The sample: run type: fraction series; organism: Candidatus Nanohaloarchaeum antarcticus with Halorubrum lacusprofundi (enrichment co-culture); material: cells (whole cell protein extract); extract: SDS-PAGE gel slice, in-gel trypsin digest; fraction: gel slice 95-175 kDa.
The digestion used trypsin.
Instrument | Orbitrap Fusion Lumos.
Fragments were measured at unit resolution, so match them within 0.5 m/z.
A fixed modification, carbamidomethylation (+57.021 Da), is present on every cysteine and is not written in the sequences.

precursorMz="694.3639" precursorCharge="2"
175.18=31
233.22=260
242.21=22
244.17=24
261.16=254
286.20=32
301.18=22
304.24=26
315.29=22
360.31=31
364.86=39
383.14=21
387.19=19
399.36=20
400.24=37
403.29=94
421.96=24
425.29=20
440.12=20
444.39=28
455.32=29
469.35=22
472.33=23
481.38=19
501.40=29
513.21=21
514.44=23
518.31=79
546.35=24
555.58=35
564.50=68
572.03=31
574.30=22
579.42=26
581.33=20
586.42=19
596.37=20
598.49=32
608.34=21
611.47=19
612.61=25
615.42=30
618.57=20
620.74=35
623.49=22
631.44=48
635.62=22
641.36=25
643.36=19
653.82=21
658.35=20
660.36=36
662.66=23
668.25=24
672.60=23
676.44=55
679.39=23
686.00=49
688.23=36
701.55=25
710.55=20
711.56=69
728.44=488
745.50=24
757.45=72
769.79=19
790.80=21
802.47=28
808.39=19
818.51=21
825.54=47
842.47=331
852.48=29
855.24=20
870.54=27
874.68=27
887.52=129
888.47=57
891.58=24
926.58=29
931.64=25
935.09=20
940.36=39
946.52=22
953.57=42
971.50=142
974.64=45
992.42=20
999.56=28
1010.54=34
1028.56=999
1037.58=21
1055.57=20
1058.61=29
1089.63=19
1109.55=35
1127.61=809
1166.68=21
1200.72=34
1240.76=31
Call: FLVGENPLDVER [firm]
Modifications: none
Formula: C62H98N16O20
Calculated mass: 1386.7143 Da
Error: -0.8 ppm
Explained intensity: 63%
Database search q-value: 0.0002
Measured neutral mass: 1386.713 Da
Labelled peaks:
175.18,y1
304.24,y2
403.29,y3
631.44,y5
728.44,y6
842.47,y7
971.50,y8
1028.56,y9
1127.61,y10
1240.76,y11
261.16,b2
360.31,b3
546.35,b5
660.36,b6
757.45,b7
870.54,b8
286.20,y2-H2O
953.57,y8-H2O
1010.54,y9-H2O
643.36,b6-NH3
852.48,b8-H2O
233.22,a2